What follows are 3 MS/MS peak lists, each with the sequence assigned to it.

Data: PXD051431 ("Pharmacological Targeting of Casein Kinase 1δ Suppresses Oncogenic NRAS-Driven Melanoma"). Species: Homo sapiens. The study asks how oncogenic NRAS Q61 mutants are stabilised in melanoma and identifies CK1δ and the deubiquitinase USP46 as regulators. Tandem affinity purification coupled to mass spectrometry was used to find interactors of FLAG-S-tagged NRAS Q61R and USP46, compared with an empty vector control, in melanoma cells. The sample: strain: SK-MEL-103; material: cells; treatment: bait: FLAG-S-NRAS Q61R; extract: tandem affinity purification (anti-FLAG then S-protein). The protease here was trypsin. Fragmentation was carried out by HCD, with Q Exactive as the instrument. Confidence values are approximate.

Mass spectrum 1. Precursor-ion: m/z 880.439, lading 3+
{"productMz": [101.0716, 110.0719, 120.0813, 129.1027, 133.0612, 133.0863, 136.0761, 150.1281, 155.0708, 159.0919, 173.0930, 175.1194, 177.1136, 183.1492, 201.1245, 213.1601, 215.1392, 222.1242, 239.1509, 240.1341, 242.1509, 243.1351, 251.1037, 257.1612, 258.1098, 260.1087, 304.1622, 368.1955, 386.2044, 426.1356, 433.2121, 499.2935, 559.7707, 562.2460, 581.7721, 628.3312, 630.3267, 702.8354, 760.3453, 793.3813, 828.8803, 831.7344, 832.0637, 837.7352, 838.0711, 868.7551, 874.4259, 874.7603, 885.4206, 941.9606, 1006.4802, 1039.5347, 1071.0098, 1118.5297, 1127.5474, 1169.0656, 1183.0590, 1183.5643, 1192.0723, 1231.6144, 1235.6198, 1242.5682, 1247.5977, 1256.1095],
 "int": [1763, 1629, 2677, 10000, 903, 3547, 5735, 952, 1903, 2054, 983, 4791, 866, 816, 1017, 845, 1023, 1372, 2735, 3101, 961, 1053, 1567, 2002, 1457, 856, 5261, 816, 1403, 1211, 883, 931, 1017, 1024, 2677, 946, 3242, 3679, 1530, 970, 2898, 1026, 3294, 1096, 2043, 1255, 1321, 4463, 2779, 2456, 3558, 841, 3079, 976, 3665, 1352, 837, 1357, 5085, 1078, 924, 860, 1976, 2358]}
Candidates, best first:
1. KQELEEILHDLESRVEEEEER [0.99]
Modified residues: none
Share of listed intensity explained: 61%
Source protein: Myosin-10 (MYH10, P35580)
Location: 917-937
Order taken from the database: L11-E12, S13-E17
Ions assigned: {"101.07": "imm. Q", "110.07": "imm. H", "175.12": "y1", "215.14": "EL-CO internal", "239.15": "b2-H2O", "240.13": "b2-NH3", "243.14": "EL internal", "257.16": "b2", "258.11": "QE internal", "304.16": "y2", "368.20": "b3-H2O", "386.20": "b3", "433.21": "y3", "499.29": "b4", "562.25": "y4", "581.77": "y9++", "628.33": "b5", "702.84": "y11++", "760.35": "y12++", "828.88": "y13++", "837.74": "y20+++", "838.07": "y20+++ isotope", "874.43": "prec-H2O+++", "874.76": "prec-NH3+++", "885.42": "y14++", "941.96": "y15++", "1006.48": "y16++", "1039.53": "b17++", "1071.01": "y17++", "1118.53": "y18-H2O++", "1127.55": "y18++", "1183.06": "y19-H2O++", "1183.56": "y19-NH3++", "1192.07": "y19++", "1235.62": "b10", "1247.60": "y20-NH3++", "1256.11": "y20++"}

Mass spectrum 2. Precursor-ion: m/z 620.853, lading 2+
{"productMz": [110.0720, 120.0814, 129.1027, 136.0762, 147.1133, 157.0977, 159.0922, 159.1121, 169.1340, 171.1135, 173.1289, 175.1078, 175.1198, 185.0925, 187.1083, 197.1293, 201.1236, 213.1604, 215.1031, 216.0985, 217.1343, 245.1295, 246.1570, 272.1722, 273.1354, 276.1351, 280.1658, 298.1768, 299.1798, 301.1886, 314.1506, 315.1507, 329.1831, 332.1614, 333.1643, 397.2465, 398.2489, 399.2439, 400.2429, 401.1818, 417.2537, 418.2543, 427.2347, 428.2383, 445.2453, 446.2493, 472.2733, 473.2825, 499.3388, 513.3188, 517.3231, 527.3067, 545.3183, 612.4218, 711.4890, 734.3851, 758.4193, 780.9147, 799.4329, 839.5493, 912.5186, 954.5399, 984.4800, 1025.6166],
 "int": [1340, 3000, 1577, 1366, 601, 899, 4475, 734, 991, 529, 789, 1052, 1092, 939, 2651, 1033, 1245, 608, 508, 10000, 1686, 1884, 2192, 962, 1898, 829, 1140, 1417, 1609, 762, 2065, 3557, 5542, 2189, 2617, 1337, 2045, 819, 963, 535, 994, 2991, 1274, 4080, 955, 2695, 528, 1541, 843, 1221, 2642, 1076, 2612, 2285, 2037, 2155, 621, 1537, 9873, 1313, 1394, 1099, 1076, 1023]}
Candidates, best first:
1. TNIIPVIEDAR [0.98]
Modified residues: none
Share of listed intensity explained: 26%
Order taken from the database: T1-N2, P5-D9
Ions assigned: {"175.12": "y1", "216.10": "b2", "246.16": "y2", "301.19": "a3", "329.18": "b3", "799.43": "y7", "912.52": "y8"}

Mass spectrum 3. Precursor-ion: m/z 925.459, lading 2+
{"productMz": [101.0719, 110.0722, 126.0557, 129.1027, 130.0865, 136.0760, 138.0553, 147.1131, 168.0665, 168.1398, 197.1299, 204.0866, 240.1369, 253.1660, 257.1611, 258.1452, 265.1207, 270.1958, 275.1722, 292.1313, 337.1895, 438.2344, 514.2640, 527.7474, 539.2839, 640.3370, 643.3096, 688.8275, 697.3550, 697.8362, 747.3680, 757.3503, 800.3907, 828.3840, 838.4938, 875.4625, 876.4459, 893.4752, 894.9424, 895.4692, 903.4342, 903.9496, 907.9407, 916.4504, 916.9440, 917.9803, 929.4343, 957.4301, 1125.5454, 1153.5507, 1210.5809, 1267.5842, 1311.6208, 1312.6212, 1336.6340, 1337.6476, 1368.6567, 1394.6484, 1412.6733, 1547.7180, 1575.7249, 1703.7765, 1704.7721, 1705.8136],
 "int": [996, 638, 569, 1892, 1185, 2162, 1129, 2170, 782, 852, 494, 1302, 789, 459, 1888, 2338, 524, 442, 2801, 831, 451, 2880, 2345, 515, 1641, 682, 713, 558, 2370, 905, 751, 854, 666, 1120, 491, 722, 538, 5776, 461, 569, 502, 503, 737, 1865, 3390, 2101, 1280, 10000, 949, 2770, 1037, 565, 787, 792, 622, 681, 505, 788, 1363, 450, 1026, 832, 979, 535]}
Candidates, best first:
1. LREDENAEPVGTTYQK [0.99]
Modified residues: none
Share of listed intensity explained: 81%
Source protein: Drebrin (DBN1, Q16643)
Location: 150-165
Order taken from the database: L1-R2, E3-D4
Ions assigned: {"101.07": "imm. Q", "129.10": "y1-H2O", "130.09": "y1-NH3", "136.08": "imm. Y", "147.11": "y1", "197.13": "PV internal", "253.17": "b2-NH3", "257.16": "y2-H2O", "258.15": "y2-NH3", "265.12": "TY internal", "270.20": "b2", "275.17": "y2", "292.13": "YQ internal", "438.23": "y3", "514.26": "b4", "527.75": "b9++", "539.28": "y4", "640.34": "y5", "643.31": "b5", "697.36": "y6", "697.84": "b13-H2O++", "757.35": "b6", "800.39": "a7", "828.38": "b7", "875.46": "y8-H2O", "876.45": "y8-NH3", "893.48": "y8", "916.45": "prec-H2O++", "916.94": "prec-NH3++", "929.43": "a8", "957.43": "b8", "1153.55": "b10", "1210.58": "b11", "1311.62": "b12", "1312.62": "b12 isotope", "1336.63": "y12", "1337.65": "y12 isotope", "1394.65": "b13-H2O", "1412.67": "b13", "1575.72": "b14", "1703.78": "b15", "1704.77": "b15 isotope"}